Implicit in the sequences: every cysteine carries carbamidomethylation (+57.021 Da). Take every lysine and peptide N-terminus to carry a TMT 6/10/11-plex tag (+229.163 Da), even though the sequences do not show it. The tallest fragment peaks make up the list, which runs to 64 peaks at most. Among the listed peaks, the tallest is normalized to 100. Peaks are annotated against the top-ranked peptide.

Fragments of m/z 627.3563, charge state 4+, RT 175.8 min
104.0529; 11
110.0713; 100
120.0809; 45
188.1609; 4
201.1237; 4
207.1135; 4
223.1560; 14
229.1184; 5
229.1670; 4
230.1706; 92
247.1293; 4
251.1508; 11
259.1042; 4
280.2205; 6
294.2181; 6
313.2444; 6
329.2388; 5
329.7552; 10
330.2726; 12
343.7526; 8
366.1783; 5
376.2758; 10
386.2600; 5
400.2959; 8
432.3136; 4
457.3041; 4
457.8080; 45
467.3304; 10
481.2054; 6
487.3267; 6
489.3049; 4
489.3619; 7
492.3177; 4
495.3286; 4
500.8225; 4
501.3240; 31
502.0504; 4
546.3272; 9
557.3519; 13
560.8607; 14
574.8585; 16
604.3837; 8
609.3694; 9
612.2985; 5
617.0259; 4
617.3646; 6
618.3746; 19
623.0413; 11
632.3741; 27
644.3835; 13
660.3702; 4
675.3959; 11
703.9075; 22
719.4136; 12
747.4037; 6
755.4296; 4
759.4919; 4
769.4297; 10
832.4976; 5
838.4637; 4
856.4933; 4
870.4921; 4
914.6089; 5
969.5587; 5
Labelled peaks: M immonium at 104.0529; H immonium at 110.0713; F immonium at 120.0809; tag ion at 230.1706; internal SNG at 259.1042; b1 at 329.2388; internal HLD at 366.1783; y1 at 376.2758; internal HLDD at 481.2054; y2 at 489.3619; internal GMK at 546.3272; b3 at 557.3519; y3 at 604.3837; b4 at 644.3835; internal NGMK at 660.3702; y4 at 719.4136; b10++ at 769.4297; y5 at 832.4976; y6 at 969.5587
Best candidate: VLDSFSNGMKHLDDLK - near certain
PTMs: only the fixed ones
Chemical formula: C103[13C]12H187N24[15N]3O32S
Calculated mass: 2505.3870 Da
Intensity explained: 47%
Backbone bonds with an ion: 9 of 15
Protein: Hemoglobin subunit beta (HBB, P02070)
Residues: 66-81
Taxon: Bos taurus
Order taken from the database: L2-D3, F5-K10

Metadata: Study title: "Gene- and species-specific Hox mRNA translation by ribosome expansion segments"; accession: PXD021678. This sample is of Mus musculus origin. Experimental condition: strain: C3H/10T1/2; material: cell lysate; extract: 4xS1m aptamer RNA pulldown, RNase A eluate. The proteins were cleaved with trypsin. Instrument: LTQ Orbitrap Elite, HCD.